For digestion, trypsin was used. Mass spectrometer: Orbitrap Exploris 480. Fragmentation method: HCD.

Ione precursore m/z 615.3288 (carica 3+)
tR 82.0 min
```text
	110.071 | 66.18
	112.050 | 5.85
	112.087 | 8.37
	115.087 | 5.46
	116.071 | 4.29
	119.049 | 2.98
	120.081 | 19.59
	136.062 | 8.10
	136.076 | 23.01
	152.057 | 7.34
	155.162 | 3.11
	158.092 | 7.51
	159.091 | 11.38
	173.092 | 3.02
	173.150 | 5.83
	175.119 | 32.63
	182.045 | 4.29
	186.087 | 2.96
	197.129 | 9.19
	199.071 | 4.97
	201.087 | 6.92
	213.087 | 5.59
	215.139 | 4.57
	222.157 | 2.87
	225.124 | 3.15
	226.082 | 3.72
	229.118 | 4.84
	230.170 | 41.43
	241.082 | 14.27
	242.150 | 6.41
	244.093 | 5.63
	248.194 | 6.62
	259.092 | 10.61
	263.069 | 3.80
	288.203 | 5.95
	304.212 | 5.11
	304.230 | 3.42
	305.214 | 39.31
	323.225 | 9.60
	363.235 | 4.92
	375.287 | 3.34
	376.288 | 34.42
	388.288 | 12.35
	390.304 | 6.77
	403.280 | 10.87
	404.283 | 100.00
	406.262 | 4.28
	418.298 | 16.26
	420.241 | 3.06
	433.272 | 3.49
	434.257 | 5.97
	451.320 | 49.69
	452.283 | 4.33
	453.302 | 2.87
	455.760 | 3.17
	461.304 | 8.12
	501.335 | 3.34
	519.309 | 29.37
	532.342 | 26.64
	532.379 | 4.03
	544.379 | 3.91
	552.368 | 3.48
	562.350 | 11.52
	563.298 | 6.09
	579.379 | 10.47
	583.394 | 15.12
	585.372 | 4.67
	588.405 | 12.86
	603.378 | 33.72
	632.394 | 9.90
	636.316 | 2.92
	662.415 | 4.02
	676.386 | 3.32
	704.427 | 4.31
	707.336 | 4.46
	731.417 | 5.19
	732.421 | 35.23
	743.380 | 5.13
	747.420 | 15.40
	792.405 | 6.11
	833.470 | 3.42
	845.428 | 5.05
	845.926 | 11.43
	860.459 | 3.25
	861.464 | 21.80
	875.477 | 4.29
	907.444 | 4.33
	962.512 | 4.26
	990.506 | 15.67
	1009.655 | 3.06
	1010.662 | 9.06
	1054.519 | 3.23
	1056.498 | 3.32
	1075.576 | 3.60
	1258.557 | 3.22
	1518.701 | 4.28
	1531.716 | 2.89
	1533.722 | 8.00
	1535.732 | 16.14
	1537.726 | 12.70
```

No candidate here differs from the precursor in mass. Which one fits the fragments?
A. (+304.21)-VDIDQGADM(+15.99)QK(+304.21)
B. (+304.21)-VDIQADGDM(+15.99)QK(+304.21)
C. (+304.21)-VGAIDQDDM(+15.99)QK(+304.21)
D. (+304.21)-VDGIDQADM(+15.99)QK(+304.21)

A fits best. Matched fragment ions of the b and y series: 7 for A, 5 for B, 5 for C and 4 for D.

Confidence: 99%
Interpreted peaks:
m/z 404.283: b1+
m/z 451.320: y1+
m/z 305.214: intact tag
m/z 376.288: a1+
m/z 519.309: b2+
m/z 747.420: b4+
m/z 562.350: y2-NH3+
m/z 579.379: y2+
m/z 632.394: b3+
m/z 244.093: int GAD
m/z 875.477: b5+
m/z 662.415: y3-CH4SO+